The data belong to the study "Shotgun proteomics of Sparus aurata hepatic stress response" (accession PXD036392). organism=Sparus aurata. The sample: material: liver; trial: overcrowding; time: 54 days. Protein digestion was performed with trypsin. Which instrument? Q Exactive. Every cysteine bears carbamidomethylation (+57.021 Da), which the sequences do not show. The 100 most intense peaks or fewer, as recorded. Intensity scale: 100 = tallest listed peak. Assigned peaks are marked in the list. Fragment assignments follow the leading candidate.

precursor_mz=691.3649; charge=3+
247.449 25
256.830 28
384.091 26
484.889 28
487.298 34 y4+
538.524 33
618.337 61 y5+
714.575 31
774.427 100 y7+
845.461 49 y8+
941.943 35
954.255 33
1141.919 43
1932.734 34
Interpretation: VIESTQGLGNDLAGVMALQR
Confidence: 60%
Precursor neutral mass: 2071.073 Da